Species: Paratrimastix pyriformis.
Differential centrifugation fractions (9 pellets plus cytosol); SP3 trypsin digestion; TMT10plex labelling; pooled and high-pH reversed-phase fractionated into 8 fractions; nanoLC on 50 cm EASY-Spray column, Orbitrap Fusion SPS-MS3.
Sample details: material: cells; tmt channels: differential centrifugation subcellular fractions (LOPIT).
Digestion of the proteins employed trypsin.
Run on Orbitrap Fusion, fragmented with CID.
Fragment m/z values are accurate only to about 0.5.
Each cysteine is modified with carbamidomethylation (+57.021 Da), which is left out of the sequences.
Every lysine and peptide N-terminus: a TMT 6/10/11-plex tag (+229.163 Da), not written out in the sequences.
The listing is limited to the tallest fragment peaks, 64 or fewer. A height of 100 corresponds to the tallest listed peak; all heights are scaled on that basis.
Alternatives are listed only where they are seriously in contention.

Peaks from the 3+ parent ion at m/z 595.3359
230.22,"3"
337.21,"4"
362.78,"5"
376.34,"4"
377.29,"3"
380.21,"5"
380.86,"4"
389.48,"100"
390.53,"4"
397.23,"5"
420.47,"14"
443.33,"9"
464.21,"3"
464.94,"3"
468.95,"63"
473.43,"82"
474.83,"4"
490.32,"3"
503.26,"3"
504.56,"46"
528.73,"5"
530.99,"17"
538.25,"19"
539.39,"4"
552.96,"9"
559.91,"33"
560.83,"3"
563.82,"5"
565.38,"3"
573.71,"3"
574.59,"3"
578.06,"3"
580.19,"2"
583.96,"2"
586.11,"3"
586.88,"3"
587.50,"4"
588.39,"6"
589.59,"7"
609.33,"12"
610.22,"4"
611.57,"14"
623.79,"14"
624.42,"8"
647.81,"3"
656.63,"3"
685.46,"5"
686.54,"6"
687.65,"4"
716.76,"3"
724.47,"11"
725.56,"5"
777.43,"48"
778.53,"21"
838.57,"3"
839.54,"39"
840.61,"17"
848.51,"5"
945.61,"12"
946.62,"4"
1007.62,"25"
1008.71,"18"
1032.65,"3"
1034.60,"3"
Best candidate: AAAPALDPAPAAPAHTL, confident
Modifications: only the fixed ones
Chemical formula: C78[13C]4H131N20[15N]O23
Error: +1.5 ppm
Explained intensity: 79%
Protein match: Ribosome biogenesis protein NSA2 (PAPYR_5619, A0ABQ8UME6)
Location: 2289-2305
Measured neutral mass: 1782.986 Da
Order not fixed by the main ion series: A1-A3, P4-A5, P13-L17
Annotated peaks:
389.48: y8++
420.47: b7++
443.33: b3+
468.95: b8++
473.43: y10++
504.56: b9++
530.99: y11++
538.25: y5+
539.39: y5+ 13C
552.96: b10++
587.50: y12++
588.39: b11++
609.33: y6+
610.22: y6+ 13C
611.57: b5+
623.79: b12++
724.47: b6+
725.56: b6+ 13C
777.43: y8+
778.53: y8+ 13C
839.54: b7+
840.61: b7+ 13C
848.51: y9+
945.61: y10+
946.62: y10+ 13C
1007.62: b9+
1008.71: b9+ 13C